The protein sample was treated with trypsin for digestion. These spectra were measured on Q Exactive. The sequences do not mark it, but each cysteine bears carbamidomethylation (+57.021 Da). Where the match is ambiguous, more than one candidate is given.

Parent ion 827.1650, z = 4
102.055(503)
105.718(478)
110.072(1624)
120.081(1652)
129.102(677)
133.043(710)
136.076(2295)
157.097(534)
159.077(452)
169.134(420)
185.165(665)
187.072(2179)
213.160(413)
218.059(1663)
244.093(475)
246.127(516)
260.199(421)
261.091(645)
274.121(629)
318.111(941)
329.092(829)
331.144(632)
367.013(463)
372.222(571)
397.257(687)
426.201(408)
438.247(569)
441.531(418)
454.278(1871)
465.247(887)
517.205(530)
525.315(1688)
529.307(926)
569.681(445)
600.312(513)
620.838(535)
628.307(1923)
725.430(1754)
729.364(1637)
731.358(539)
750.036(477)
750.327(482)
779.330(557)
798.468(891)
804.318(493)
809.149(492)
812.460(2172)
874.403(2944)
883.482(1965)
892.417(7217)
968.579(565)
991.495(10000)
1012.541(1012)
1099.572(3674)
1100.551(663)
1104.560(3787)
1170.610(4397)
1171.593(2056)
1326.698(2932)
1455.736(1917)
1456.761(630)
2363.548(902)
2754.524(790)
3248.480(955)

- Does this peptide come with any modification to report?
  No, none to report.

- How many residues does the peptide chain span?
  The peptide is 31 residues long.

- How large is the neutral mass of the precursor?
  3304.631 Da, which is the difference m/z − 1.00728 multiplied by 4.

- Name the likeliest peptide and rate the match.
  1. IVDHYTYVLVGEGCLMEGVASEASSLAGHLK: high, 99%

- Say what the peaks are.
  102.06 is imm E, 110.07 is imm H, 129.10 is y1-H2O, 133.04 is imm C(cam), 136.08 is imm Y, 157.10 is int(VG), 159.08 is int(AS), 185.17 is a2, 187.07 is int(GE), 213.16 is b2, 218.06 is int(GC), 244.09 is int(GEG), 246.13 is int(CL-CO), 260.20 is y2, 261.09 is int(ME), 274.12 is int(CL), 318.11 is int(MEG), 331.14 is int(GCL), 397.26 is y3, 454.28 is y4, 465.25 is b4, 517.21 is int(DHYT), 525.32 is y5, 600.31 is a5, 628.31 is b5, 725.43 is y7, 729.36 is b6, 812.46 is y8, 874.40 is b7-H2O, 892.42 is b7, 991.50 is b8, 1012.54 is y10, 1099.57 is y11, 1104.56 is b9, 1170.61 is y12, 1326.70 is y14, 1455.74 is y15

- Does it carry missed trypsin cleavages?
  None present.